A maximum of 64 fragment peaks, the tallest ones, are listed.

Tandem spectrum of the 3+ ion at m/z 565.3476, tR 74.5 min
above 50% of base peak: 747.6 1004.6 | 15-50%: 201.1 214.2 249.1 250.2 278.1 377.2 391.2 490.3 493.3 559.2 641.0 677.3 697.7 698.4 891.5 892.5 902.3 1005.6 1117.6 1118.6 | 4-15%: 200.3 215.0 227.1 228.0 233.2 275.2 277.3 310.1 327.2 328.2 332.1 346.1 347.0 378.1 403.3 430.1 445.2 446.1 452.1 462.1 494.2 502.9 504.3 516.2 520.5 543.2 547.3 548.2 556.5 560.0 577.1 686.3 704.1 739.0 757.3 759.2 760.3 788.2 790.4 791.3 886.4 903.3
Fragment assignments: 747.6 y13^2, 1004.6 y9, 891.5 y8, 201.1 b2, 1005.6 y9 13C, 1117.6 y10, 677.3 y6, 698.4 y12^2, 641.0 y11^2, 1118.6 y10 13C, 892.5 y8 13C, 493.3 y4, 790.4 y7, 547.3 y5-17, 346.1 y3, 502.9 y9^2, 577.1 b5, 791.3 y7 13C, 886.4 b8-18, 275.2 y2
Potential peptides:
1. SIVNYIITLLAFAKK (confidence 0.99)
PTMs: none
Elemental formula: C82H136N18O20
Observed mass: 1693.021 Da
Order not shown by the fragments: S1-I2, L10-A11

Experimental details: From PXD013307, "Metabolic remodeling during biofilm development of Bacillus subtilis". Species of origin: Bacillus subtilis subsp. subtilis NCIB 3610 = ATCC 6051 = DSM 10. Digested with trypsin. Fragmentation method: HCD. Expect fragment mass errors of up to 0.5 m/z.